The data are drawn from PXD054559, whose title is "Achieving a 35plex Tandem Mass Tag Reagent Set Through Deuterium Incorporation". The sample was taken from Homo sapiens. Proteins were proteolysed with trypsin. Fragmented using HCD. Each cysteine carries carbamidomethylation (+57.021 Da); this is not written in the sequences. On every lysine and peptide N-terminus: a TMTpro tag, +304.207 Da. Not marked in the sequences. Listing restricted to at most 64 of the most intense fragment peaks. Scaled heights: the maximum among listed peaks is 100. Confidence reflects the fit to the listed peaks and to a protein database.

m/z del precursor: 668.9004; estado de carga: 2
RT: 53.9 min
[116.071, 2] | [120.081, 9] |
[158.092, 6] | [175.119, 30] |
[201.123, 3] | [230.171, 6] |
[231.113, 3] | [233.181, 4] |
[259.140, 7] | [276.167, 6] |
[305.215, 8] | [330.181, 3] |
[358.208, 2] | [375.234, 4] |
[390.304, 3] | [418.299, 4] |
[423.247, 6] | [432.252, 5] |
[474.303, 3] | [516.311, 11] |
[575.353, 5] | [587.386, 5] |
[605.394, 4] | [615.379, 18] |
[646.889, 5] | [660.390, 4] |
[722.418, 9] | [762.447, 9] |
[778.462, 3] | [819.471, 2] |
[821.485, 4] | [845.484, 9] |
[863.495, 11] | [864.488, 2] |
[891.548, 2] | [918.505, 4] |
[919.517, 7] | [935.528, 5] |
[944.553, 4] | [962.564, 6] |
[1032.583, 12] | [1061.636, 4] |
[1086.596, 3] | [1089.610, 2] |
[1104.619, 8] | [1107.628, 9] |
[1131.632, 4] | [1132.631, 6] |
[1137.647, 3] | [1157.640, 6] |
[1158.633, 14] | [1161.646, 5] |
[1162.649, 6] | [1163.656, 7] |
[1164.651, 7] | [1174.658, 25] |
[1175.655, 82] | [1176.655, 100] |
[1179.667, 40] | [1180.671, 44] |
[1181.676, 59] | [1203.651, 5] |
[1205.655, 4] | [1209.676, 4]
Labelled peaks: y1 175.12, y2 276.17, y3 375.23, y4 474.30, y5 575.35, y6 722.42, y7 821.49, y8 935.53, b2 516.31, b3 615.38, b4 762.45, b5 863.50, b6 962.56, b7 1061.64, y1-NH3 158.09, y2-NH3 259.14, y3-NH3 358.21, y8-NH3 918.51, b5-H2O 845.48, b6-H2O 944.55, a3 587.39, p-NH3 2+ 660.39, imm. F 120.08, intact tag 305.22
Assignment: PNVFTVVTR (confident)
Modifications: only the fixed ones
Mass error: +2.0 ppm
Explained intensity: 26%
Cleavages seen: 8 of 8
Organism: Homo sapiens
Order taken from the database: none